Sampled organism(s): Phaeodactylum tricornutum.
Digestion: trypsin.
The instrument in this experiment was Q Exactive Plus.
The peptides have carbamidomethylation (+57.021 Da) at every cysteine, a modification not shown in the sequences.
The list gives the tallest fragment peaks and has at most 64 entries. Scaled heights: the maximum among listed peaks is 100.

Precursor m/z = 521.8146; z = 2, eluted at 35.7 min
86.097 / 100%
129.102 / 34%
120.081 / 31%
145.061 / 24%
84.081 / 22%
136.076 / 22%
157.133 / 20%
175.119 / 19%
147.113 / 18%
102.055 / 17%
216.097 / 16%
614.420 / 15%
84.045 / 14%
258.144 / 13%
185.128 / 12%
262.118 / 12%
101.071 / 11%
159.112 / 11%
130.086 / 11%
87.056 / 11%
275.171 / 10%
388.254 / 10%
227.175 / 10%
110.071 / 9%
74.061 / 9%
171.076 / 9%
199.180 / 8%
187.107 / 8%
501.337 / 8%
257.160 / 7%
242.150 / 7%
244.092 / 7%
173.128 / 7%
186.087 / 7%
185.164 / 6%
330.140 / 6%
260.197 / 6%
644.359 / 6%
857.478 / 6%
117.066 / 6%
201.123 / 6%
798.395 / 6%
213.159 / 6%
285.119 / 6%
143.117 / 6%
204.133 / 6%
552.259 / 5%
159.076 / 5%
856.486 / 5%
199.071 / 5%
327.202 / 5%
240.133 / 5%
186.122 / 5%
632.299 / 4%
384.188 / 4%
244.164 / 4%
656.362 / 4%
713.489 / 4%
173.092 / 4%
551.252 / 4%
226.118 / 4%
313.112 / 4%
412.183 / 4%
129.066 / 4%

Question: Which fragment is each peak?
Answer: 147.113 y_1 +K, 275.171 y_2 +Q, 388.254 y_3 +I, 501.337 y_4 +L, 614.420 y_5 +L, 713.489 y_6 +V, 145.061 b_2 +SG, 216.097 b_3 +A, 330.140 b_4 +N, 129.102 y_1-H2O, 130.086 y_1-NH3, 257.160 y_2-H2O, 258.144 y_2-NH3, 313.112 b_4-NH3, 412.183 b_5-NH3, 117.066 a_2, 327.202 int NVL, 84.045 Q-NH3 immonium, 84.081 K-NH3 immonium, 86.097 L/I immonium, 87.056 N immonium, 101.071 Q immonium

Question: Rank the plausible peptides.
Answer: SGANVLLIQK (prob. 0.99)

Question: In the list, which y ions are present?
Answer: y1, y2, y3, y4, y5 and y6.